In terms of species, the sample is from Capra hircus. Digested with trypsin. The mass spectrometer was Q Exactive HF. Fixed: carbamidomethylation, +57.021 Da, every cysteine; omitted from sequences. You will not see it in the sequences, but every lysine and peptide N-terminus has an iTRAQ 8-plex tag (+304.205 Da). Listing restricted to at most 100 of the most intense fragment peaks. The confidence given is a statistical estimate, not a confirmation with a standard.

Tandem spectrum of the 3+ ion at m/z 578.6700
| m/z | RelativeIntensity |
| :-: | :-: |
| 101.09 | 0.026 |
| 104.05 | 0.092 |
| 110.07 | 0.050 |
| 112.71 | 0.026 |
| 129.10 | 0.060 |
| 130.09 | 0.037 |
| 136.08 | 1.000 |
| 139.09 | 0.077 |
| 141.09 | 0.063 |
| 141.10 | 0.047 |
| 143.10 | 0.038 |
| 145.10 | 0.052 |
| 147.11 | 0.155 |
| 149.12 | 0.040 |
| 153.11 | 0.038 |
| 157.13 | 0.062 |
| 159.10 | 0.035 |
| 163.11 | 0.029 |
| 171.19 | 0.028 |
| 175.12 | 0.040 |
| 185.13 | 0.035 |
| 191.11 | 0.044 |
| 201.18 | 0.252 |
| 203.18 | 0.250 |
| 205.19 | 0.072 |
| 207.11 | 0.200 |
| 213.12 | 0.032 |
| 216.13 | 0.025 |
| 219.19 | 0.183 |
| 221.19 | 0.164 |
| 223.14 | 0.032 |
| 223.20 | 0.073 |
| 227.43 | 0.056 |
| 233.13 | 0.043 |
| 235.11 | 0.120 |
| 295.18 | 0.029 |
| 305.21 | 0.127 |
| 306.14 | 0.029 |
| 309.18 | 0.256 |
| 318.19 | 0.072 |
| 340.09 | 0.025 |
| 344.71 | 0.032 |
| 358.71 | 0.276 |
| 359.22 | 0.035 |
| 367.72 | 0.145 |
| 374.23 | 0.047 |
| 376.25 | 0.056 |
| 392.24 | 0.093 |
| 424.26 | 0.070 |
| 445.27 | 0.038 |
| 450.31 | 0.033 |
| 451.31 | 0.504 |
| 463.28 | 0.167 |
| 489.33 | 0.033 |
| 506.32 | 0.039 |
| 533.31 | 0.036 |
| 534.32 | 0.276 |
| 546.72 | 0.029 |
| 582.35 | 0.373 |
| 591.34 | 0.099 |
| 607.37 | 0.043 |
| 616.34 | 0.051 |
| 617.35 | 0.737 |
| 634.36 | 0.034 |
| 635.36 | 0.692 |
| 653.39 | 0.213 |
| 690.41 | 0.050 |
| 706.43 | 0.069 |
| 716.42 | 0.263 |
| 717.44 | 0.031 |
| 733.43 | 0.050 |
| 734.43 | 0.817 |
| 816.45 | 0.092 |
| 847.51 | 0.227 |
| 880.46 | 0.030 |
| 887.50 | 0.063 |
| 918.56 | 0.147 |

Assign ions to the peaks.
136.08 immonium Y | 734.43 b5 | 617.35 b4-H2O | 635.36 b4 | 451.31 y1 | 582.35 y2 | 534.32 b3 | 716.42 b5-H2O | 847.51 b6 | 653.39 y3 | 207.11 int(AY-CO) | 463.28 b2 | 918.56 b7 | 235.11 int(AY) | 392.24 b1 | 104.05 immonium M | 816.45 y4 | 706.43 a5 | 887.50 y5 | 157.13 int(IA-CO) | 607.37 a4 | 506.32 a3 | 445.27 b2-H2O | 185.13 int(IA) | 306.14 int(AYA)

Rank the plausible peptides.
{"SAATVIAYAMK": "99%"}